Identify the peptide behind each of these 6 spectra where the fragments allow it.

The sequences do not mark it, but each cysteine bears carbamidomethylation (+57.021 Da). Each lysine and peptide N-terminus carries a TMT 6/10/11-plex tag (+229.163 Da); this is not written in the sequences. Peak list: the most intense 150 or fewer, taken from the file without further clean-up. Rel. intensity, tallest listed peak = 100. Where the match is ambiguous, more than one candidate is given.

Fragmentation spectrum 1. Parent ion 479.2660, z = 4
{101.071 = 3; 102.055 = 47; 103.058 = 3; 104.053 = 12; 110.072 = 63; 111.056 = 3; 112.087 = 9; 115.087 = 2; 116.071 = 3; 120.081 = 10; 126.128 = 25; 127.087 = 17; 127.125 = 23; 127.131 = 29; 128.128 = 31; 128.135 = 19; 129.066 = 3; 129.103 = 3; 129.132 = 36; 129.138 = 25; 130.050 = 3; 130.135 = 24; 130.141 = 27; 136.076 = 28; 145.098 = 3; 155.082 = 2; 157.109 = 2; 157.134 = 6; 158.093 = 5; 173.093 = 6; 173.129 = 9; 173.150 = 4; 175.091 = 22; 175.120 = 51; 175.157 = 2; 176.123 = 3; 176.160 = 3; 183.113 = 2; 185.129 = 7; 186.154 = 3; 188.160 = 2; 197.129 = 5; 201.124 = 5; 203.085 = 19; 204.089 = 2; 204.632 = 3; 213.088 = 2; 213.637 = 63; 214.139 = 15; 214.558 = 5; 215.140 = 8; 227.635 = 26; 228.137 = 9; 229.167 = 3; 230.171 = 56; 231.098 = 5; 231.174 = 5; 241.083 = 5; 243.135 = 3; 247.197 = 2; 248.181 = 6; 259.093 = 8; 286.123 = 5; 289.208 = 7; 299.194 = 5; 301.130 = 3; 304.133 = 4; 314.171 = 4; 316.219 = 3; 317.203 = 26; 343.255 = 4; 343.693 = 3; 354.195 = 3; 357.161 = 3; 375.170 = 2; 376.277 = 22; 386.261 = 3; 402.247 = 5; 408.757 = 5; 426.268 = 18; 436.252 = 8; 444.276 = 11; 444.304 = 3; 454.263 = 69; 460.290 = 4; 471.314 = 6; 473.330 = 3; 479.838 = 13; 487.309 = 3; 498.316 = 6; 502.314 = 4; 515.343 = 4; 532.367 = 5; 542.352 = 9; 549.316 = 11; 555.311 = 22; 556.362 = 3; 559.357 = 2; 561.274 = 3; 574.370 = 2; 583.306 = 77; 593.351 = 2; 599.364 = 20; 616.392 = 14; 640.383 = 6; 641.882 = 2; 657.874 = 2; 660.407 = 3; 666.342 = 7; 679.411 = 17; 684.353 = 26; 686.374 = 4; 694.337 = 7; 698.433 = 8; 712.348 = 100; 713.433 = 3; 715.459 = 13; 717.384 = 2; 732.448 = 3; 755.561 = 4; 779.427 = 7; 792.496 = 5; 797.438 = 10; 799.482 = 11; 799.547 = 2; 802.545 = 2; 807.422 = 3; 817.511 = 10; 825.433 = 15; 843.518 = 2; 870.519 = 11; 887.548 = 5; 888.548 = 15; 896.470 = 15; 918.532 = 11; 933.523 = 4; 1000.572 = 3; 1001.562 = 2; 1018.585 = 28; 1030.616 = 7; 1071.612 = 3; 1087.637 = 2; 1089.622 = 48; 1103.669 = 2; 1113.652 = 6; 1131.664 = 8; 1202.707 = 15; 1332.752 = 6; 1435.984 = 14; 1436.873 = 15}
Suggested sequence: SHEEIAMATVTALRR (99%)
Formula: C78[13C]4H141N24[15N]O25S
Backbone bonds with an ion: 13 of 14
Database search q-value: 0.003
Termini: one end was not made by the enzyme
Fragment matches:
* 102.055 = imm. E
* 103.058 = imm. E 13C
* 104.053 = imm. M
* 110.072 = imm. H
* 112.087 = imm. R-17
* 126.128 = reporter ion
* 127.125 = reporter ion
* 127.131 = reporter ion
* 128.128 = reporter ion
* 128.135 = reporter ion
* 129.132 = reporter ion
* 129.138 = reporter ion
* 130.135 = reporter ion
* 130.141 = reporter ion
* 145.098 = AT-28 internal
* 155.082 = AT-18 internal
* 157.109 = y1-18
* 157.134 = IA-28 internal
* 158.093 = y1-17
* 173.093 = AT internal
* 173.129 = TV-28 internal
* 175.091 = AM-28 internal
* 175.120 = y1
* 176.123 = y1 13C
* 183.113 = TV-18 internal
* 185.129 = IA internal
* 201.124 = TV internal
* 203.085 = AM internal
* 204.089 = AM internal 13C
* 215.140 = EI-28 internal
* 227.635 = b2^2
* 228.137 = b2^2 13C
* 230.171 = tag ion
* 231.098 = EE-28 internal
* 231.174 = tag ion 13C
* 241.083 = EE-18 internal
* 243.135 = EI internal
* 259.093 = EE internal
* 286.123 = MAT-18 internal
* 289.208 = a1
* 304.133 = MAT internal
* 314.171 = EIA internal
* 317.203 = b1
* 375.170 = AMAT internal
* 408.757 = y7^2
* 426.268 = a2
* 436.252 = b2-18
* 444.276 = y8^2
* 444.304 = y3
* 454.263 = b2
* 498.316 = y4-17
* 515.343 = y4
* 555.311 = a3
* 583.306 = b3
* 599.364 = y5-17
* 616.392 = y5
* 684.353 = a4
* 694.337 = b4-18
* 698.433 = y6-17
* 712.348 = b4
* 715.459 = y6
* 797.438 = a5
* 799.482 = y7-17
* 807.422 = b5-18
* 825.433 = b5
* 870.519 = y8-17
* 887.548 = y8
* 896.470 = b6
* 1000.572 = y9-18
* 1001.562 = y9-17
* 1018.585 = y9
* 1071.612 = y10-18
* 1089.622 = y10
* 1202.707 = y11

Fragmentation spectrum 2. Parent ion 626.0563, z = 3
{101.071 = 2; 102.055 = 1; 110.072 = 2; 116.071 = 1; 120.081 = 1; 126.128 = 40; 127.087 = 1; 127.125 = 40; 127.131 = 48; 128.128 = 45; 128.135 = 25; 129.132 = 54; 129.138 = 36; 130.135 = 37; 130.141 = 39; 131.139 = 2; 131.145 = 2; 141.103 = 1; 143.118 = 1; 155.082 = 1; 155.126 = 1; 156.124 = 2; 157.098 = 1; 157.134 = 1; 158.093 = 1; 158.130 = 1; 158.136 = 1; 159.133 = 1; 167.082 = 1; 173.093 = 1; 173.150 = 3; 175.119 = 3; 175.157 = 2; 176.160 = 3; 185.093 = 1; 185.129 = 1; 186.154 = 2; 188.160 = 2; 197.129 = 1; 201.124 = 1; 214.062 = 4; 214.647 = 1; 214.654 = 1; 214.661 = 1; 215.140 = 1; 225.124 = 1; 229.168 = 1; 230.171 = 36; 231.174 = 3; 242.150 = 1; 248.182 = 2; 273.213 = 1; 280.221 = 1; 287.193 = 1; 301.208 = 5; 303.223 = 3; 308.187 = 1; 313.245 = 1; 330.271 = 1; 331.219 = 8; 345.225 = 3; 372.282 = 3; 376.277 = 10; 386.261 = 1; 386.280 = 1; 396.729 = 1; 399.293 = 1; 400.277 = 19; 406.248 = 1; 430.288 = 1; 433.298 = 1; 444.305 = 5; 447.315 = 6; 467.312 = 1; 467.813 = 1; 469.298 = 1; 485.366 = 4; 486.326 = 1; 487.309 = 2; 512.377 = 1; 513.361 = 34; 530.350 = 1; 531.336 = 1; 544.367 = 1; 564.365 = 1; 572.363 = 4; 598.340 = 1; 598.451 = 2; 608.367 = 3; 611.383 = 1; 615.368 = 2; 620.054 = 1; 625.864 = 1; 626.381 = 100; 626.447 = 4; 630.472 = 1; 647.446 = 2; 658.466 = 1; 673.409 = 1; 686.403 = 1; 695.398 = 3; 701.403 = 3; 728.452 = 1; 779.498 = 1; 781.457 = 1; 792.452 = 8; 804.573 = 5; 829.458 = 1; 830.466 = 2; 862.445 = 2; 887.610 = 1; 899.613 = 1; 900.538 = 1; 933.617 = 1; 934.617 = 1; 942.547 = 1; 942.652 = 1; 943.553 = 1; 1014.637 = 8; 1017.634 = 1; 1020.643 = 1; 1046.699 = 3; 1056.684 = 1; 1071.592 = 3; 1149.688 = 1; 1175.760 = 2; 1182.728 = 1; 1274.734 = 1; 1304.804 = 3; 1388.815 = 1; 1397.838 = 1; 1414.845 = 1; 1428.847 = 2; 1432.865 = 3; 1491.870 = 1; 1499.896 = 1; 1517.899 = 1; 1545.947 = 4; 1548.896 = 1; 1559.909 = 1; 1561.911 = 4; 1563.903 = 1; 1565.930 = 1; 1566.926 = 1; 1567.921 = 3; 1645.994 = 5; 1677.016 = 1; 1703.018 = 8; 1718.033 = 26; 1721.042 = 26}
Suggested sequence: TLQEQLEKAK isolated at M+1 (99%)
Formula: C75[13C]12H150N17[15N]3O24
Backbone bonds with an ion: 9 of 9
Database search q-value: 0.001
Fragment matches:
* 101.071 = imm. Q
* 102.055 = imm. E
* 126.128 = reporter ion
* 127.125 = reporter ion
* 127.131 = reporter ion
* 128.128 = reporter ion
* 128.135 = reporter ion
* 129.132 = reporter ion
* 129.138 = reporter ion
* 130.135 = reporter ion
* 130.141 = reporter ion
* 131.139 = reporter ion
* 131.145 = reporter ion
* 230.171 = tag ion
* 231.174 = tag ion 13C
* 303.223 = a1
* 331.219 = b1
* 376.277 = y1
* 430.288 = y2-17
* 444.305 = b2
* 447.315 = y2
* 467.312 = y4^2
* 467.813 = y4^2 13C
* 544.367 = a3
* 572.363 = b3
* 620.054 = parent-17^3
* 673.409 = a4
* 701.403 = b4
* 804.573 = y3
* 829.458 = b5
* 830.466 = b5 13C
* 933.617 = y4
* 934.617 = y4 13C
* 942.547 = b6
* 943.553 = b6 13C
* 1046.699 = y5
* 1071.592 = b7
* 1414.845 = y8-17
* 1428.847 = b8
* 1499.896 = b9

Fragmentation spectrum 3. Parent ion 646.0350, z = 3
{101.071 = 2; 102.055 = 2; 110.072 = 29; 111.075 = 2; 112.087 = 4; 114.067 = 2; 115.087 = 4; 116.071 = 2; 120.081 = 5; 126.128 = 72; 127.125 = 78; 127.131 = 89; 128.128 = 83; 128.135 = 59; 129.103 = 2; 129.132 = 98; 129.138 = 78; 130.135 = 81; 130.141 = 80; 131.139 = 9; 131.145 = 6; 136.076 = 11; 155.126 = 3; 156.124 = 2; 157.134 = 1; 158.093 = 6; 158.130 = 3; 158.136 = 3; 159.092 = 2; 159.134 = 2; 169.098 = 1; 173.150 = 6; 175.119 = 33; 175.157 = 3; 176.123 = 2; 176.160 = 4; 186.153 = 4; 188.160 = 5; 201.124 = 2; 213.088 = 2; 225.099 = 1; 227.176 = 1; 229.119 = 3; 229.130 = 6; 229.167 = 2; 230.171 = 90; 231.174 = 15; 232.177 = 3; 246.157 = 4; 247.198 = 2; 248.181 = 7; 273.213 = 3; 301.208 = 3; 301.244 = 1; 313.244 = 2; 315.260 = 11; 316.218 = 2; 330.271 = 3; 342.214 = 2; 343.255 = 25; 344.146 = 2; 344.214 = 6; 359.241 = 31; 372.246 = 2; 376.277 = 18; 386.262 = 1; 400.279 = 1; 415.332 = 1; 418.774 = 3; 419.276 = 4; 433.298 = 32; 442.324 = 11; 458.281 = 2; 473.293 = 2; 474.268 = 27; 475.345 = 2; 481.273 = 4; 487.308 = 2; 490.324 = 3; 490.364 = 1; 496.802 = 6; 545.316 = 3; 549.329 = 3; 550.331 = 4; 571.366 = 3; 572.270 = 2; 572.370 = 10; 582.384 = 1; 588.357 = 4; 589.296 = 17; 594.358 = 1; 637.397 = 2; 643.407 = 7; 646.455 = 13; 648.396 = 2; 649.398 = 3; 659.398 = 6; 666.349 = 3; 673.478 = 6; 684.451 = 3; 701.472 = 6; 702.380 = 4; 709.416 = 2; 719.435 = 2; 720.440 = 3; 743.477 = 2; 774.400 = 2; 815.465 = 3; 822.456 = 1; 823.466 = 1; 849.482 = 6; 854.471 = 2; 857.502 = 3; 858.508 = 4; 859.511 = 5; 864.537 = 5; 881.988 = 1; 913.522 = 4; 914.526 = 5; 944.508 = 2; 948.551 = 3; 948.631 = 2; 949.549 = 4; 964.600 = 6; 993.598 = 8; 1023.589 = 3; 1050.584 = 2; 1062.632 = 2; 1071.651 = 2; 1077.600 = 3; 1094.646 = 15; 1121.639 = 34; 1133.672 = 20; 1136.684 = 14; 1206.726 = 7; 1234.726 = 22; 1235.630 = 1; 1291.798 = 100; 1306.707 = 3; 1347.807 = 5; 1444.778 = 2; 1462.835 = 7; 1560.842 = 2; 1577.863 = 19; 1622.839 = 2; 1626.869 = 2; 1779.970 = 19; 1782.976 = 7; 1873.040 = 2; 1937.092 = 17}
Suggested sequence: NKYQELIN[+0.9840]DIAR (99%)
Formula: C80[13C]8H144N20[15N]2O26
Backbone bonds with an ion: 11 of 11
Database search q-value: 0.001
Fragment matches:
* 101.071 = imm. Q
* 102.055 = imm. E
* 112.087 = imm. R-17
* 126.128 = reporter ion
* 127.125 = reporter ion
* 127.131 = reporter ion
* 128.128 = reporter ion
* 128.135 = reporter ion
* 129.132 = reporter ion
* 129.138 = reporter ion
* 130.135 = reporter ion
* 130.141 = reporter ion
* 131.139 = reporter ion
* 131.145 = reporter ion
* 136.076 = imm. Y
* 158.093 = y1-17
* 175.119 = y1
* 176.123 = y1 13C
* 229.130 = y2-17
* 230.171 = tag ion
* 231.174 = tag ion 13C
* 232.177 = tag ion 13C2
* 246.157 = y2
* 316.218 = a1
* 342.214 = y3-17
* 344.146 = IN[+0.9840]D internal
* 344.214 = b1
* 359.241 = y3
* 474.268 = y4
* 496.802 = b4^2
* 572.270 = y5-17
* 589.296 = y5
* 673.478 = a2
* 684.451 = b2-17
* 701.472 = b2
* 702.380 = y6
* 815.465 = y7
* 864.537 = b3
* 944.508 = y8
* 1121.639 = b5
* 1206.726 = a6
* 1234.726 = b6
* 1235.630 = y10
* 1347.807 = b7
* 1462.835 = b8
* 1560.842 = b9-17
* 1577.863 = b9

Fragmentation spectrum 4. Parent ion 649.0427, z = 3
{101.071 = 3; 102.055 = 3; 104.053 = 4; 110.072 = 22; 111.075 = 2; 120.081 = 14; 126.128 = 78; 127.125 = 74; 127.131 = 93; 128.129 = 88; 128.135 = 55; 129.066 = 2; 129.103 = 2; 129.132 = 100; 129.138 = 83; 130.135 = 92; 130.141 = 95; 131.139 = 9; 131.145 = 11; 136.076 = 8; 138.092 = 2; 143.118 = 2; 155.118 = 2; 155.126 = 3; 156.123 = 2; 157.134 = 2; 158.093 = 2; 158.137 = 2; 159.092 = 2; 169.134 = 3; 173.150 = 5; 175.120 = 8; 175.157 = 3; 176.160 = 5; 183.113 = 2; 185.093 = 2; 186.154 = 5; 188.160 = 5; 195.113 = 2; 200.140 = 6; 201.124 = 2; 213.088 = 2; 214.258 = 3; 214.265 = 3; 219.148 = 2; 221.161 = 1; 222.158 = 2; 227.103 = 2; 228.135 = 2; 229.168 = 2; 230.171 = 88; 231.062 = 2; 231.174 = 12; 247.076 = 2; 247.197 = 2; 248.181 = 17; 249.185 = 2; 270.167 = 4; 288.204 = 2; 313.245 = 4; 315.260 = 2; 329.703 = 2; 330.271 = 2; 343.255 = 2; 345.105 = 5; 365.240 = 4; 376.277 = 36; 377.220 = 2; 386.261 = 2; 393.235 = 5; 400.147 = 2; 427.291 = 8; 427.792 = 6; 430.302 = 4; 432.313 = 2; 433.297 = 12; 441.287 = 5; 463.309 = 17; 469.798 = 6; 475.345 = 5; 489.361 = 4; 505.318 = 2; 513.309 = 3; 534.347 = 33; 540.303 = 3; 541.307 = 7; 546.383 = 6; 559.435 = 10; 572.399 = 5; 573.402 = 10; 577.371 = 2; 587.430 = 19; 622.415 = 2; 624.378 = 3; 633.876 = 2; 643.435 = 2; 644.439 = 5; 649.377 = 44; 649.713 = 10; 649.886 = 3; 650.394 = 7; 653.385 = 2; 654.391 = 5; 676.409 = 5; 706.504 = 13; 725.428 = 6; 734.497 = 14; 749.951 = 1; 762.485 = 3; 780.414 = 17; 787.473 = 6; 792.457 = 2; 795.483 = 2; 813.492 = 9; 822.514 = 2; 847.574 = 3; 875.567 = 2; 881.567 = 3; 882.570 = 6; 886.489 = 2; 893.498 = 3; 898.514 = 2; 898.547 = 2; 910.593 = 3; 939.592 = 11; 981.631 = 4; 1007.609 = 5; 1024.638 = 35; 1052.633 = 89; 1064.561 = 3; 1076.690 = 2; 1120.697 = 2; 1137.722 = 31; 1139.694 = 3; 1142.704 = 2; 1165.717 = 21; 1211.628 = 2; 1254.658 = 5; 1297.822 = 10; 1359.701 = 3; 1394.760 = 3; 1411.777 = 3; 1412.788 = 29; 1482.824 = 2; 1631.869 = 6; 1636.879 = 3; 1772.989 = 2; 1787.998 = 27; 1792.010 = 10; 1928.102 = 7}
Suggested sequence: KFFGNLMDASK (99%)
Formula: C81[13C]12H148N17[15N]3O22S
Backbone bonds with an ion: 9 of 10
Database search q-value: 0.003
Termini: one end was not made by the enzyme
Fragment matches:
* 104.053 = imm. M
* 120.081 = imm. F
* 126.128 = reporter ion
* 127.125 = reporter ion
* 127.131 = reporter ion
* 128.129 = reporter ion
* 128.135 = reporter ion
* 129.132 = reporter ion
* 129.138 = reporter ion
* 130.135 = reporter ion
* 130.141 = reporter ion
* 131.139 = reporter ion
* 131.145 = reporter ion
* 230.171 = tag ion
* 231.174 = tag ion 13C
* 376.277 = y1
* 441.287 = b3^2
* 463.309 = y2
* 469.798 = b4^2
* 534.347 = y3
* 559.435 = a1
* 587.430 = b1
* 706.504 = a2
* 734.497 = b2
* 780.414 = y5
* 881.567 = b3
* 893.498 = y6
* 1024.638 = a5
* 1052.633 = b5
* 1064.561 = y8
* 1137.722 = a6
* 1165.717 = b6
* 1211.628 = y9
* 1394.760 = b8-17
* 1411.777 = b8
* 1482.824 = b9

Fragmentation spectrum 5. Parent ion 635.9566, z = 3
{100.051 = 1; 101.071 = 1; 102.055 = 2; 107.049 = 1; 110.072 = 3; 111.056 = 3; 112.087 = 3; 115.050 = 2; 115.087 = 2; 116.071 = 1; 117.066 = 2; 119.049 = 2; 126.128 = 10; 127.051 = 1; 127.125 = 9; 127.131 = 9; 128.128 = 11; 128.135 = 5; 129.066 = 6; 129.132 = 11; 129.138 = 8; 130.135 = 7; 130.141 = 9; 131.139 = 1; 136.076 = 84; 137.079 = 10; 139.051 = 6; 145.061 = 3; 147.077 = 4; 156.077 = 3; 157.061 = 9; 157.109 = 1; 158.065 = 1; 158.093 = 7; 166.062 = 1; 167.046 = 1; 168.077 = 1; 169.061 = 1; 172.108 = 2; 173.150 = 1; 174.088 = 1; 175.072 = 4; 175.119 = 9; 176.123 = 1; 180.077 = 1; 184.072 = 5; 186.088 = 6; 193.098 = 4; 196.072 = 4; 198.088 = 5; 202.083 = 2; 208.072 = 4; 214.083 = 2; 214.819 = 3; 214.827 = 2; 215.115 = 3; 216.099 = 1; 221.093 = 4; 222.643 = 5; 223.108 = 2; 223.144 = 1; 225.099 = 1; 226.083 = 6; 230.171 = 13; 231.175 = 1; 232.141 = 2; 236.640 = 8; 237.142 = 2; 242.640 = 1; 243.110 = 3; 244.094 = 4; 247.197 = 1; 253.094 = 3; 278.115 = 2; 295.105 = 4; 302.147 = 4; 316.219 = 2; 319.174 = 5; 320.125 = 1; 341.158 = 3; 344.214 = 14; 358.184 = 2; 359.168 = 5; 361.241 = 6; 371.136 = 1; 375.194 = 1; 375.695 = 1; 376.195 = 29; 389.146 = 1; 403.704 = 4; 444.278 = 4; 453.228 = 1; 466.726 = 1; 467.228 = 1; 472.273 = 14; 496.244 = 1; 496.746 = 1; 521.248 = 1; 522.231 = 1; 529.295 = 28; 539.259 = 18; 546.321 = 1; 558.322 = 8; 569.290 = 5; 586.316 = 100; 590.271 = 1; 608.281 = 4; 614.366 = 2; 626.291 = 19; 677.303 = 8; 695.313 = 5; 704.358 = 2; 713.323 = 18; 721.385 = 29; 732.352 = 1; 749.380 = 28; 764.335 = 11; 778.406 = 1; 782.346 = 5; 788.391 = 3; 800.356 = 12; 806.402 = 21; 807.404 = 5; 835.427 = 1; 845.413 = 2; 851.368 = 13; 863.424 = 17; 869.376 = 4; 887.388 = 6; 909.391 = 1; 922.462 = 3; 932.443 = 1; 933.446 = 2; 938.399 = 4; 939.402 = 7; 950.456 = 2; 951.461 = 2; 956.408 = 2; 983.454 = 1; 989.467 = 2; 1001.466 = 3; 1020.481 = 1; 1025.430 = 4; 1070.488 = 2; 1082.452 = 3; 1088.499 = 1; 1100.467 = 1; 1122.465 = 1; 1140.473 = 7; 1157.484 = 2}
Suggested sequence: NQGGYGGSS[-18.0106]SSSSYGSGR (75%); else NQGGYGGSSS[-18.0106]SSSYGSGR (5%)
Fragment matches (first sequence):
* 101.071 = imm. Q
* 112.087 = imm. R-17
* 115.050 = GG internal
* 117.066 = GS-28 internal
* 126.128 = reporter ion
* 127.051 = GS-18 internal
* 127.125 = reporter ion
* 127.131 = reporter ion
* 128.128 = reporter ion
* 128.135 = reporter ion
* 129.066 = SS[-18.0106]-28 internal
* 129.132 = reporter ion
* 129.138 = reporter ion
* 130.135 = reporter ion
* 130.141 = reporter ion
* 131.139 = reporter ion
* 136.076 = imm. Y
* 137.079 = imm. Y 13C
* 139.051 = SS[-18.0106]-18 internal
* 145.061 = GS internal
* 147.077 = SS-28 internal
* 157.061 = SS[-18.0106] internal
* 157.109 = y1-18
* 158.065 = SS[-18.0106] internal 13C
* 158.093 = y1-17
* 175.072 = SS internal
* 175.119 = y1
* 176.123 = y1 13C
* 184.072 = GGS-18 internal
* 186.088 = QG internal
* 193.098 = GY-28 internal
* 196.072 = GSS[-18.0106]-18 internal
* 202.083 = GGS internal
* 214.083 = GSS[-18.0106] internal
* 215.115 = y2-17
* 221.093 = GY internal
* 226.083 = SS[-18.0106]S-18 internal
* 230.171 = tag ion
* 231.175 = tag ion 13C
* 232.141 = y2
* 243.110 = QGG internal
* 244.094 = SS[-18.0106]S internal
* 278.115 = GGY internal
* 302.147 = y3-17
* 316.219 = a1
* 319.174 = y3
* 344.214 = b1
* 358.184 = y4-18
* 359.168 = y4-17
* 376.195 = y4
* 444.278 = a2
* 472.273 = b2
* 521.248 = y5-18
* 529.295 = b3
* 539.259 = y5
* 558.322 = a4
* 569.290 = b4-17
* 586.316 = b4
* 608.281 = y6-18
* 626.291 = y6
* 695.313 = y7-18
* 713.323 = y7
* 721.385 = a5
* 732.352 = b5-17
* 749.380 = b5
* 778.406 = a6
* 782.346 = y8-18
* 788.391 = b6-18
* 800.356 = y8
* 806.402 = b6
* 807.404 = b6 13C
* 835.427 = a7
* 845.413 = b7-18
* 863.424 = b7
* 869.376 = y9-18
* 887.388 = y9
* 922.462 = a8
* 932.443 = b8-18
* 938.399 = y10-18
* 950.456 = b8
* 956.408 = y10
* 1001.466 = b9-18
* 1025.430 = y11-18
* 1082.452 = y12-18
* 1088.499 = b10-18
* 1100.467 = y12
* 1157.484 = y13

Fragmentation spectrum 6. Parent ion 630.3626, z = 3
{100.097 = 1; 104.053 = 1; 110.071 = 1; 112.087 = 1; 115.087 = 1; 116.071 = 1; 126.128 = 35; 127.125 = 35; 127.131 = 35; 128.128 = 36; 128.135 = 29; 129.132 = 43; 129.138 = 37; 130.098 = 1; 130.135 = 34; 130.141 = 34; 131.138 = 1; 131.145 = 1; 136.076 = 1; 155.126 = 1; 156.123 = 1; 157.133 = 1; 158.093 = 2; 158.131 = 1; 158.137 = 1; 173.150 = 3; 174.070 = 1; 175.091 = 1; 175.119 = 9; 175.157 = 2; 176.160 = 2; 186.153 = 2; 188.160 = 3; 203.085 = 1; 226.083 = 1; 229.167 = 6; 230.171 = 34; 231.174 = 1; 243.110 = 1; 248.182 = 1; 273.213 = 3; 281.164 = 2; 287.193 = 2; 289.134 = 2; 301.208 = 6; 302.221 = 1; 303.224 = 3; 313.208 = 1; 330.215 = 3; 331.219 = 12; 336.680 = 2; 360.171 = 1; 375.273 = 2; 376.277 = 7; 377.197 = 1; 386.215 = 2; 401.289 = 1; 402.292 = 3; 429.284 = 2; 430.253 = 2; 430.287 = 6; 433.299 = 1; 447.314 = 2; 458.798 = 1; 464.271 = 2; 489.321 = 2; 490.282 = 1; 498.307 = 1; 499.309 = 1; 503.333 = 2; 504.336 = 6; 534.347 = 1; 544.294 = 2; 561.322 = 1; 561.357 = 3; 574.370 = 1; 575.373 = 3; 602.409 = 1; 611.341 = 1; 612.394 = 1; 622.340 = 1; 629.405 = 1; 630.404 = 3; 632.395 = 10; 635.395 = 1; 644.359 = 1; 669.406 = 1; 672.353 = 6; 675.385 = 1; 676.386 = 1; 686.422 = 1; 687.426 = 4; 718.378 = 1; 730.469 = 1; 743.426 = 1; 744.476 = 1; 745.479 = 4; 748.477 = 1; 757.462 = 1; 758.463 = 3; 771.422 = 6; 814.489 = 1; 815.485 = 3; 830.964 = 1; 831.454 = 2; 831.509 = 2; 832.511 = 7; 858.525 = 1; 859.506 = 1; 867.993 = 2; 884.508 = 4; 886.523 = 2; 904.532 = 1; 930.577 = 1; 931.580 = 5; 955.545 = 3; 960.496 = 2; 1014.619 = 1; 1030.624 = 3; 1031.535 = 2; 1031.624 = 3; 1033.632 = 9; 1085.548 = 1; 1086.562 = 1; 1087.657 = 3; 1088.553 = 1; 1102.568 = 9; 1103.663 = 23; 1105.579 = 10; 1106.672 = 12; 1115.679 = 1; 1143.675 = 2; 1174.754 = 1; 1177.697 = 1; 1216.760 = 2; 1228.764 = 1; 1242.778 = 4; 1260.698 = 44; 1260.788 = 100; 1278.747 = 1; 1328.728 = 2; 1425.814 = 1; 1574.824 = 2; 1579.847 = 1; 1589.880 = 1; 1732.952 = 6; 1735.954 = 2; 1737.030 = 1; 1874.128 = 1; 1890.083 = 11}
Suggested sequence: AYFTGSKDAGGK (90%)
Formula: C77[13C]12H140N17[15N]3O24
Backbone bonds with an ion: 8 of 11
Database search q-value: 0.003
Termini: one end was not made by the enzyme
Fragment matches:
* 126.128 = reporter ion
* 127.125 = reporter ion
* 127.131 = reporter ion
* 128.128 = reporter ion
* 128.135 = reporter ion
* 129.132 = reporter ion
* 129.138 = reporter ion
* 130.135 = reporter ion
* 130.141 = reporter ion
* 131.138 = reporter ion
* 131.145 = reporter ion
* 136.076 = imm. Y
* 230.171 = tag ion
* 231.174 = tag ion 13C
* 273.213 = a1
* 301.208 = b1
* 376.277 = y1
* 433.299 = y2
* 464.271 = b2
* 561.357 = y4
* 611.341 = b3
* 676.386 = y5
* 1177.697 = y8
* 1278.747 = y9
* 1328.728 = b8
* 1425.814 = y10

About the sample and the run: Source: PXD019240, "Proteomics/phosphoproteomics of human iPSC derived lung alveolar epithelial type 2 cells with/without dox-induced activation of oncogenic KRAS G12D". The sample under study is from Homo sapiens. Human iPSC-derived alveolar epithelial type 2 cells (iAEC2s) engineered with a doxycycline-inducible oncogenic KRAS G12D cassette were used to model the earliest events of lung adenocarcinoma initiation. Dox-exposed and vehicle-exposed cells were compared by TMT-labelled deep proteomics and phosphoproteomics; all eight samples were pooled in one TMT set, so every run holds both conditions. Proteins were digested with trypsin. Instrument for these spectra: Q Exactive HF-X. Where isotope peaks gave a fragment's charge, it was converted to its singly charged m/z.